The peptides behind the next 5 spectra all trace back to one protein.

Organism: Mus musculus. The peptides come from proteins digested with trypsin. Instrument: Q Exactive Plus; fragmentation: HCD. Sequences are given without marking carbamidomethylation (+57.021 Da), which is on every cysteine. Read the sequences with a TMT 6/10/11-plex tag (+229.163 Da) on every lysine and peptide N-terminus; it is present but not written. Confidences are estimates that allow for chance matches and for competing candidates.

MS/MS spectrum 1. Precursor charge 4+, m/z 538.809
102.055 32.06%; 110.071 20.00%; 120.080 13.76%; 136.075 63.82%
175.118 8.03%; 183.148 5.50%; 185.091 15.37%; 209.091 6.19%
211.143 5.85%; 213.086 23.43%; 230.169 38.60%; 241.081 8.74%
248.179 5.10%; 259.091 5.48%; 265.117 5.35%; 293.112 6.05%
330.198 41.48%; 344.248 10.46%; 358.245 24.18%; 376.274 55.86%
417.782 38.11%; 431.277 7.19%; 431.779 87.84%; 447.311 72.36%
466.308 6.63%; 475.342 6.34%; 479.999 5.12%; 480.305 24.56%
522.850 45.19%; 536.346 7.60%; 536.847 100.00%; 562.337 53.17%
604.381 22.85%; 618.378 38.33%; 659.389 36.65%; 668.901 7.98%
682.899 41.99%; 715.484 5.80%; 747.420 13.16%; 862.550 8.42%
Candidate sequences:
* KQFPLYEEPDAK | very strong, 99%
Peak assignments: 536.847 = b5^2 | 431.779 = b3^2 | 447.311 = y2 | 136.075 = Imm-Y | 376.274 = y1 | 562.337 = y3 | 682.899 = b7^2 | 330.198 = y4^2 | 230.169 = cleaved tag | 618.378 = b6^2 | 659.389 = y4 | 102.055 = Imm-E | 480.305 = b4^2 | 358.245 = b2^2 | 213.086 = int PD | 185.091 = int PD-28 | 120.080 = Imm-F | 747.420 = b8^2 | 241.081 = int EE-18 | 862.550 = b3 | 293.112 = int YE | 211.143 = int PL | 715.484 = b2 | 183.148 = int PL-28 | 259.091 = int EE | 265.117 = int YE-28

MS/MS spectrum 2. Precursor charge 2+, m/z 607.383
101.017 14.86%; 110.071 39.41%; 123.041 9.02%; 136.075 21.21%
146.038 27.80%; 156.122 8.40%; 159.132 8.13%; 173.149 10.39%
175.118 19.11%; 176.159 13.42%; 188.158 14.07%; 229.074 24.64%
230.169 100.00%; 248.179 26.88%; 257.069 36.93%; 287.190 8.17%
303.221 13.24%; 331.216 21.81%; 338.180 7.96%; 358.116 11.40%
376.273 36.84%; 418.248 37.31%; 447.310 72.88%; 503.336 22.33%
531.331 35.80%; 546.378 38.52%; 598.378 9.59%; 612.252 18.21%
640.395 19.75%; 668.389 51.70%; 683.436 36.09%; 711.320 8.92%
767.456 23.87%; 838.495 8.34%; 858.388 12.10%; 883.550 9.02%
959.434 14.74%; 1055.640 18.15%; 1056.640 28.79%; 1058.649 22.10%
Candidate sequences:
* TSLHVAK | very strong, 99%
Peak assignments: 230.169 = cleaved tag | 447.310 = y2 | 668.389 = b4 | 110.071 = Imm-H | 546.378 = y3 | 418.248 = b2 | 376.273 = y1 | 683.436 = y4 | 531.331 = b3 | 767.456 = b5 | 503.336 = a3 | 331.216 = b1 | 640.395 = a4 | 303.221 = a1 | 598.378 = prec-18^2 | 883.550 = y6 | 838.495 = b6 | 338.180 = int SLH

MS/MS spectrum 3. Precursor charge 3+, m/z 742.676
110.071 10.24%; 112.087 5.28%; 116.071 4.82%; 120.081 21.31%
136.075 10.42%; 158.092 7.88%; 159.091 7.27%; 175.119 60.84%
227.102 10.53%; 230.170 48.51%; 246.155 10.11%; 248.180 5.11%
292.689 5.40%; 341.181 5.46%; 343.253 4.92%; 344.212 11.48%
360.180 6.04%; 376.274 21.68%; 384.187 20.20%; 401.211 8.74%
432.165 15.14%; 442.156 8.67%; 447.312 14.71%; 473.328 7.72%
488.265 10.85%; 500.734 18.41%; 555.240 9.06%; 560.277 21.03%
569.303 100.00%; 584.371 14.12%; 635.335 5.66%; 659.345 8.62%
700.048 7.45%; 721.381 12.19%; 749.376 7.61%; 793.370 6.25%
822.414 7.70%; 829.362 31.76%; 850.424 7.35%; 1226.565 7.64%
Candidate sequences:
* NGSFGGTFNDCRDPAPER | very strong, 99%
Peak assignments: 569.303 = y5 | 175.119 = y1 | 230.170 = cleaved tag | 829.362 = b13^2 | 120.081 = Imm-F | 384.187 = y3-17 | 500.734 = y8^2 | 432.165 = int DCR | 721.381 = a6 | 344.212 = b1 | 488.265 = b3 | 227.102 = int PE | 401.211 = y3 | 158.092 = y1-17 | 822.414 = y7-18 | 1226.565 = b10 | 749.376 = b6 | 850.424 = b7 | 635.335 = b4 | 112.087 = Imm-R-17

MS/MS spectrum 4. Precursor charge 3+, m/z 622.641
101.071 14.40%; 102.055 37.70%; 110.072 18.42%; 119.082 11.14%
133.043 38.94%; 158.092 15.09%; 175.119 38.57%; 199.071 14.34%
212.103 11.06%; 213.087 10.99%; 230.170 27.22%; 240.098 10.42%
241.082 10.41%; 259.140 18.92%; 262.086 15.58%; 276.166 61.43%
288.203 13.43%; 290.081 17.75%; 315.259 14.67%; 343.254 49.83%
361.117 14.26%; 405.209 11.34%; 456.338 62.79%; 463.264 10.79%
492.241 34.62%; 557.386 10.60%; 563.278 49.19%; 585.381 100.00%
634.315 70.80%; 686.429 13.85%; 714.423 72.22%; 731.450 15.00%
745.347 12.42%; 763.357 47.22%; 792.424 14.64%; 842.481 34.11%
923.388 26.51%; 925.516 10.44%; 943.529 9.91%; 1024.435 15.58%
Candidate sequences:
* LLEEQTCEAASETR | very strong, 99%
Peak assignments: 585.381 = b3 | 714.423 = b4 | 634.315 = y6 | 456.338 = b2 | 276.166 = y2 | 343.254 = b1 | 563.278 = y5 | 763.357 = y7 | 133.043 = Imm-C(cam) | 175.119 = y1 | 102.055 = Imm-E | 492.241 = y4 | 842.481 = b5 | 230.170 = cleaved tag | 923.388 = y8 | 259.140 = y2-17 | 290.081 = int CE | 262.086 = int TC | 1024.435 = y9 | 158.092 = y1-17 | 315.259 = a1 | 101.071 = Imm-Q | 361.117 = int CEA | 686.429 = a4 | 745.347 = y7-18 | 405.209 = y3 | 557.386 = a3 | 925.516 = b6-18 | 943.529 = b6

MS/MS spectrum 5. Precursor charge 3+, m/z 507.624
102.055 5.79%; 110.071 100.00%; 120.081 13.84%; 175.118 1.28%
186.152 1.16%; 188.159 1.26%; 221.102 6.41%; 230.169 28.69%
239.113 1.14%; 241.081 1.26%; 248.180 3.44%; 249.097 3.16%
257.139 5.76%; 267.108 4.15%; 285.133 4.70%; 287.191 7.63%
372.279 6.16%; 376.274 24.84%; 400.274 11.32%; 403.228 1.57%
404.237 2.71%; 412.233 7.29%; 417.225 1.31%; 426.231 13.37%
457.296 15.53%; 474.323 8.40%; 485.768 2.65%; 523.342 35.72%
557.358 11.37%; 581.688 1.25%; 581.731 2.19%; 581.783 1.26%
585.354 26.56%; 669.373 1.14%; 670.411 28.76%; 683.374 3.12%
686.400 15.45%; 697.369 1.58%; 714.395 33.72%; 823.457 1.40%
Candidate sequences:
* GIGQEHFFK | very strong, 99%
Peak assignments: 110.071 = Imm-H | 523.342 = y2 | 714.395 = b5 | 670.411 = y3 | 230.169 = cleaved tag | 585.354 = b4 | 376.274 = y1 | 457.296 = b3 | 686.400 = a5 | 120.081 = Imm-F | 426.231 = b6^2 | 557.358 = a4 | 400.274 = b2 | 287.191 = b1 | 412.233 = y8^3 | 372.279 = a2 | 102.055 = Imm-E | 257.139 = int HF-28 | 285.133 = int HF | 267.108 = int EH | 249.097 = int EH-18 | 404.237 = y4^2 | 697.369 = b5-17 | 417.225 = b6-18^2 | 239.113 = int EH-28

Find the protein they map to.
A-kinase anchor protein 8 (Akap8, Q9DBR0).

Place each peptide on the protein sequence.
NGSFGGTFNDCRDPAPER (163-180), KQFPLYEEPDAK (303-314), GIGQEHFFK (463-471), TSLHVAK (515-521), LLEEQTCEAASETR (620-633).

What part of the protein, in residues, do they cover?
60/687 residues (9%).